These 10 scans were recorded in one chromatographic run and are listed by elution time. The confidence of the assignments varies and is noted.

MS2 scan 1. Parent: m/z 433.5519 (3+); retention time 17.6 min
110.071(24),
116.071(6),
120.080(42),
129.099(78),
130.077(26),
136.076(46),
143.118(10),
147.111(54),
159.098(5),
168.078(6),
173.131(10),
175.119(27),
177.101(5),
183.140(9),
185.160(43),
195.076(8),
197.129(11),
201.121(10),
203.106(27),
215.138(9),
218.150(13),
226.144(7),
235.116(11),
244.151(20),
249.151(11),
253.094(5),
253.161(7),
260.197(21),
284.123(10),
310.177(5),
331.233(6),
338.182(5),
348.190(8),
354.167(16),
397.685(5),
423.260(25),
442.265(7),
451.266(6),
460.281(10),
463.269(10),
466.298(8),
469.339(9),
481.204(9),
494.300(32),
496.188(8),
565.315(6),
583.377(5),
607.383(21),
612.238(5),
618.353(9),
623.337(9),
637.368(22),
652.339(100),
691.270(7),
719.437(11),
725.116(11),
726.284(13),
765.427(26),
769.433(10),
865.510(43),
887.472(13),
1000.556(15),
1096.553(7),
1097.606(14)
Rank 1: IDHDMNIELAK - 0.90
Modified residues: none
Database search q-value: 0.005
Precursor neutral mass: 1297.634 Da
Peak identities:
110.071: imm H
147.111: y1
201.121: a2
218.150: y2
331.233: y3
338.182: a3
442.265: y4-H2O
460.281: y4
481.204: b4
612.238: b5
726.284: b6

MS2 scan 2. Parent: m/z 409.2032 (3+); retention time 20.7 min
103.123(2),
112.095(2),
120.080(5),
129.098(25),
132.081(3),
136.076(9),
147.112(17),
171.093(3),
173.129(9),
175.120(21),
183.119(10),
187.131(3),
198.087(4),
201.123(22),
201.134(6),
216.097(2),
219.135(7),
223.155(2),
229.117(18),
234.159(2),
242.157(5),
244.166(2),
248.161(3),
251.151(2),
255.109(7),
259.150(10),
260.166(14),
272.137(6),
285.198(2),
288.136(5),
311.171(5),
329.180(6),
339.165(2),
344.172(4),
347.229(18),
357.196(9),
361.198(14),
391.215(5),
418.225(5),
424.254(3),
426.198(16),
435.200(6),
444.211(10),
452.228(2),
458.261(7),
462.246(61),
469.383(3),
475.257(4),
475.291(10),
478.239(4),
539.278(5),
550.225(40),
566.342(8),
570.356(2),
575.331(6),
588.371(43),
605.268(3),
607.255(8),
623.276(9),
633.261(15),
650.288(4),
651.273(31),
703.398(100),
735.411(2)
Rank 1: DRYDTITWR - 0.99
Modified residues: none
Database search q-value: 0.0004
Precursor neutral mass: 1224.588 Da
Peak identities:
136.076: imm Y
175.120: y1
255.109: b2-NH3
272.137: b2
344.172: y2-NH3
361.198: y2
435.200: b3
462.246: y3
550.225: b4
575.331: y4
623.276: a5
633.261: b5-H2O
651.273: b5

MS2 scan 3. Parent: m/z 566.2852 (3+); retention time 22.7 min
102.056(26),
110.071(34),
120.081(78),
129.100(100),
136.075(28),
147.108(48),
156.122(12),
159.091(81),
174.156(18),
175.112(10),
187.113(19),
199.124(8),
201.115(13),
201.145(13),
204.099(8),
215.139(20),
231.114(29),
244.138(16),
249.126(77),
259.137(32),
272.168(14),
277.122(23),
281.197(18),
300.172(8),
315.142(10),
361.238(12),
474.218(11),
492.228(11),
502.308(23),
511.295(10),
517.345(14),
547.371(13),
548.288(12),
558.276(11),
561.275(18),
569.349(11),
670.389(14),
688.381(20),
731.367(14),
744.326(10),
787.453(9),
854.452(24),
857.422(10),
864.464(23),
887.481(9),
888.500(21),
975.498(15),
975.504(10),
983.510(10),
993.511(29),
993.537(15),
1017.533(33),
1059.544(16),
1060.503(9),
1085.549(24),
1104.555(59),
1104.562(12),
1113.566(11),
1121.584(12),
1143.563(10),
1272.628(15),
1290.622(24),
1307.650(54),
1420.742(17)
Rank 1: EFLWQEGHTAHLTK - 0.99
Modified residues: none
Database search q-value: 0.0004
Precursor neutral mass: 1695.834 Da
Peak identities:
102.056: a1
110.071: imm H
120.081: imm F
159.091: imm W
215.139: internal-LT
249.126: a2
277.122: b2
300.172: internal-LW
361.238: y3
558.276: b4-H2O
569.349: y5
670.389: y6
864.464: y8
975.498: y9-H2O
993.511: y9
1104.555: y10-NH3
1121.584: y10
1290.622: y11-NH3
1307.650: y11
1420.742: y12

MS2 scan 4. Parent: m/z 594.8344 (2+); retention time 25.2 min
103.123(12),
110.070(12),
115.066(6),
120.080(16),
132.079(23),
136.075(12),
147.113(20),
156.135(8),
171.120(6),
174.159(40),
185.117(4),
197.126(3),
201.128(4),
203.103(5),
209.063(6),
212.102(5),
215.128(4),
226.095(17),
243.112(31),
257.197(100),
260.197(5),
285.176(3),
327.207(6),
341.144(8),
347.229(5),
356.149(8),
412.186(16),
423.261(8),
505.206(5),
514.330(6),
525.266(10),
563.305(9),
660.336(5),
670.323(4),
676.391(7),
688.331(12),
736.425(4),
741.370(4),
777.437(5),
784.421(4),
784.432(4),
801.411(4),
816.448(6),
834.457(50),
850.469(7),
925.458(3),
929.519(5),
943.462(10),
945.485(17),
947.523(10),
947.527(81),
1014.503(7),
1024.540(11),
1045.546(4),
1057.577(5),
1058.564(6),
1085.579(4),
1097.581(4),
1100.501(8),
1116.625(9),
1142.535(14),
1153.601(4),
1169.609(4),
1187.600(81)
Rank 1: IQPNEAIYLK - 0.90
Modified residues: none
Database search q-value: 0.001
Precursor neutral mass: 1187.654 Da
Peak identities:
136.075: imm Y
147.113: y1
260.197: y2
423.261: y3
736.425: y6
850.469: y7
929.519: y8-H2O
947.523: y8
1024.540: b9-H2O
1057.577: y9-H2O

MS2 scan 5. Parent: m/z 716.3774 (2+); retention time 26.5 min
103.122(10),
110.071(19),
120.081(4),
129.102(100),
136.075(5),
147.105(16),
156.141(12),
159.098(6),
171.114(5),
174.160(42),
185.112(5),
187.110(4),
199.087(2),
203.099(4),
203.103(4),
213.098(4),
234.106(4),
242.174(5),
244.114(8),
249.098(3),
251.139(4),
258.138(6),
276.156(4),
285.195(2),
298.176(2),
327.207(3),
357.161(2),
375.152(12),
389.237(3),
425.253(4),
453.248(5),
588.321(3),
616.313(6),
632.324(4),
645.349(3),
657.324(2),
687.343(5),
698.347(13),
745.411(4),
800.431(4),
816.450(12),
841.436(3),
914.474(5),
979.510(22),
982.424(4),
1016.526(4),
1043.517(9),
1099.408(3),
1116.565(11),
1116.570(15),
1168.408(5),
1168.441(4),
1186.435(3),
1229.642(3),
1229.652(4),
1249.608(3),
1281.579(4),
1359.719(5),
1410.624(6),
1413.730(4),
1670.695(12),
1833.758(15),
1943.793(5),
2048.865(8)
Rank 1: TTLHYALNELEK - 0.99
Modified residues: none
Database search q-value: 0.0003
Precursor neutral mass: 1430.740 Da
Peak identities:
110.071: imm H
129.102: y1-H2O
136.075: imm Y
203.103: b2
276.156: y2
298.176: b3-H2O
389.237: y3
425.253: a4
453.248: b4
616.313: b5
632.324: y5
687.343: b6
745.411: y6
800.431: b7
816.450: y7
914.474: b8
979.510: y8
1043.517: b9
1116.570: y9
1229.652: y10

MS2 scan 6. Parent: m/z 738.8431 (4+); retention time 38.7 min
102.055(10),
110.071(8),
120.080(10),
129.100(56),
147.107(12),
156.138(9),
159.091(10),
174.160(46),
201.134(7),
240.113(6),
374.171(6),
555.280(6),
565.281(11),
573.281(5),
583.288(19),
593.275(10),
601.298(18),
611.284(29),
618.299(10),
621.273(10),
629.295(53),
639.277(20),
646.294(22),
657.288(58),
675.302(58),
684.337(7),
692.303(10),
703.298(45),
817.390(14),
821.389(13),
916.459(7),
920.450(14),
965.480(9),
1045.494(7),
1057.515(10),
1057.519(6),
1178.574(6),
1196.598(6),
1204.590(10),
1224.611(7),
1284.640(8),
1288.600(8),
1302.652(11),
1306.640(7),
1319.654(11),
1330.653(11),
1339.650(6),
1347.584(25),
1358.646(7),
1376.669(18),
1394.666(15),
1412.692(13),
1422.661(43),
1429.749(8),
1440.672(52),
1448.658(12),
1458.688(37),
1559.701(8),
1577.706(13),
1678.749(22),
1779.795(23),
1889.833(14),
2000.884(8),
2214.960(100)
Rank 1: WEKPFEVEQTTEEDFHVDEETTVK - 0.90
Modified residues: none
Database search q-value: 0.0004
Precursor neutral mass: 2951.343 Da
Peak identities:
102.055: imm E
110.071: imm H
120.080: imm F
159.091: imm W
374.171: internal-PFE
629.295: b10-NH3++
817.390: b6
821.389: y7
916.459: b7
920.450: y8
1045.494: b8
1057.515: y9
1204.590: y10
1358.646: b11-NH3
1448.658: y12
1559.701: y13-H2O
1577.706: y13
1678.749: y14
1779.795: y15
1889.833: y16-H2O

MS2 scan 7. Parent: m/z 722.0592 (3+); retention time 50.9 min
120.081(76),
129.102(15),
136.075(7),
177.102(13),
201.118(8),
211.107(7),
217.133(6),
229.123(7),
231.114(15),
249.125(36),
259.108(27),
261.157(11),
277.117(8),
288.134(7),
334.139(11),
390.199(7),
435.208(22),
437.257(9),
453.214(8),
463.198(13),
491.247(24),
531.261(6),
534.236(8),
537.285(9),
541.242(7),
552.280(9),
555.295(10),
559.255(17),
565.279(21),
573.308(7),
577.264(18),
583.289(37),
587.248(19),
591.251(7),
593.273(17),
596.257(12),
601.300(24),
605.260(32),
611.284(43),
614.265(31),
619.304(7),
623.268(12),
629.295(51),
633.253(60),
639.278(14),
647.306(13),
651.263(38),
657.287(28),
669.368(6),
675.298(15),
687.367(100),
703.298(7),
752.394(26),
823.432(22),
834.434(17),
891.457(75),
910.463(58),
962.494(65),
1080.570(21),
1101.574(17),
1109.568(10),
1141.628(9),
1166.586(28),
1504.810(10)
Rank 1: FPTVSKPVDIGISASLDYVR - 0.80; alternatively FTPVSKPVDIGISASLDYVR - 0.10
Precursor neutral mass: 2163.156 Da
Peak identities (first sequence):
120.081: imm F
136.075: imm Y
217.133: a2
437.257: y3
552.280: y4
752.394: y6
823.432: y7
910.463: y8
1080.570: y10
1141.628: b11
1504.810: y14

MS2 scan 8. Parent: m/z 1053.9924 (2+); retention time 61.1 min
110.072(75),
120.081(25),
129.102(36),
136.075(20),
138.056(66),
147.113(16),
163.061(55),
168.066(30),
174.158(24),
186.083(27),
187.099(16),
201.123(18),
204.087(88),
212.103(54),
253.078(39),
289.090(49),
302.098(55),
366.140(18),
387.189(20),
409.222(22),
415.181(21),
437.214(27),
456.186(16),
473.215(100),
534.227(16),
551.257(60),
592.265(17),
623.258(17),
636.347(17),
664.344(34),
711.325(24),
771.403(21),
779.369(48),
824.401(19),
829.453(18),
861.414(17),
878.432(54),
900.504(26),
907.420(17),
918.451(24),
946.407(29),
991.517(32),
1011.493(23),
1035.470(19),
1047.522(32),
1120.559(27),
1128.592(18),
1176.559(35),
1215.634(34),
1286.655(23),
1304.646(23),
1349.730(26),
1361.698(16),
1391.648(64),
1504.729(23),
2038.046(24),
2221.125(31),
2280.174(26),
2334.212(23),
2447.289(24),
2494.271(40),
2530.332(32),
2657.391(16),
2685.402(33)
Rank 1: ADDISTLSQEEFNSYLFK - 0.90
Modified residues: none
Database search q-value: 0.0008
Precursor neutral mass: 2105.970 Da
Peak identities:
120.081: imm F
129.102: y1-H2O
136.075: imm Y
147.113: y1
302.098: b3
387.189: a4
415.181: b4
771.403: y6
1047.522: y8
1176.559: y9
1391.648: y11
1504.729: y12

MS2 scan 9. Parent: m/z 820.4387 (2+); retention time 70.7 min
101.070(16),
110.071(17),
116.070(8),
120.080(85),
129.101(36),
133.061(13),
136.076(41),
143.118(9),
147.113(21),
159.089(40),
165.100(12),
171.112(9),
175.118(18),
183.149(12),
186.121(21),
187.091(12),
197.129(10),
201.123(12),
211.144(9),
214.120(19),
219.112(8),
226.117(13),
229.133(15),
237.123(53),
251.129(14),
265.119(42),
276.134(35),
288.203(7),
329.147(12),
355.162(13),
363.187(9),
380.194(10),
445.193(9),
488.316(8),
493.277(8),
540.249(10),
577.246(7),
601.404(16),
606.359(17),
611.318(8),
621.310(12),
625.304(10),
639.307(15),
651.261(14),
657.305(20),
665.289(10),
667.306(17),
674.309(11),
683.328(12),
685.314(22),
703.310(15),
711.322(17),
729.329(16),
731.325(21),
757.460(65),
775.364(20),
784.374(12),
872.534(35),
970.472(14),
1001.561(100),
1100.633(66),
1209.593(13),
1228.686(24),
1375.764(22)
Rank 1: TYFQVEDGVLSLIR - 0.99
Modified residues: none
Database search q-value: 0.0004
Precursor neutral mass: 1638.863 Da
Peak identities:
101.070: imm Q
120.080: imm F
136.076: imm Y
175.118: y1
201.123: internal-LS
237.123: a2
265.119: b2
276.134: internal-FQ
288.203: y2
488.316: y4
540.249: b4
601.404: y5
611.318: a5
621.310: b5-H2O
639.307: b5
872.534: y8
1001.561: y9
1100.633: y10
1228.686: y11
1375.764: y12

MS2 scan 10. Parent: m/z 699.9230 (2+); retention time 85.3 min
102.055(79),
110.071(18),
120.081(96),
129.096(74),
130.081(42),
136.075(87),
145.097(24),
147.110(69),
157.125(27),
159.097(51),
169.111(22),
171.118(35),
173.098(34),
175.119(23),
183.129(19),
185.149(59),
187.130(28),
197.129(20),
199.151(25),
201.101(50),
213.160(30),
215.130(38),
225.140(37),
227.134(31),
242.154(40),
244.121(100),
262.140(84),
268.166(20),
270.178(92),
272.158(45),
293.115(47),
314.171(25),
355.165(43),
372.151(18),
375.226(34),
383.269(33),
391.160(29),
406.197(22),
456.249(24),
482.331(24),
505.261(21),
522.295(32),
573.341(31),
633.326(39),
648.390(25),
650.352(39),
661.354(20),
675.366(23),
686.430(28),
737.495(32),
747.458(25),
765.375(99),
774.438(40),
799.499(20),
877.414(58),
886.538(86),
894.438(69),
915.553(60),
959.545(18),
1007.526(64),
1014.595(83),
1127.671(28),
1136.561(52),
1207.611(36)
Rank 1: SALIQSLLGDLIR - 0.90
Modified residues: none
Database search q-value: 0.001
Precursor neutral mass: 1397.831 Da
Peak identities:
175.119: y1
272.158: b3
573.341: y5
686.430: y6
799.499: y7
886.538: y8
1014.595: y9
1127.671: y10

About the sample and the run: Digestion enzyme: trypsin.